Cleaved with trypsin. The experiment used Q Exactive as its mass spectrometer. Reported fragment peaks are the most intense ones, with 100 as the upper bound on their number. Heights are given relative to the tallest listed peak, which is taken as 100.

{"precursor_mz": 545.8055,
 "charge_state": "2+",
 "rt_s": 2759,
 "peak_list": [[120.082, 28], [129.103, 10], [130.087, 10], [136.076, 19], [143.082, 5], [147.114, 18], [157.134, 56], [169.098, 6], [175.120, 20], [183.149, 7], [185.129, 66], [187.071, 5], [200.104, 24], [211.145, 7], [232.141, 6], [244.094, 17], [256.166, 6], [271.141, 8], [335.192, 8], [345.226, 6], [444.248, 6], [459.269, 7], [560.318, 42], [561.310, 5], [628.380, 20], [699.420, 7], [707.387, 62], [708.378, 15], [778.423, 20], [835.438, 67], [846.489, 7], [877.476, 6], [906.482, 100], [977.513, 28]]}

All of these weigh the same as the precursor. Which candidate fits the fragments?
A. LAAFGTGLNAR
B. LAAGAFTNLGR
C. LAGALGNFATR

LAAGAFTNLGR, option B.

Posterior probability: 99%
Interpreted peaks: y1 (175.12) | y2 (232.14) | y3 (345.23) | y4 (459.27) | y5 (560.32) | y6 (707.39) | y7 (778.42) | y8 (835.44) | y9 (906.48) | y10 (977.51) | b2 (185.13) | b3 (256.17) | a2 (157.13) | internal-AA (143.08) | internal-AAG (200.10) | internal-AAGA (271.14) | imm(F) (120.08)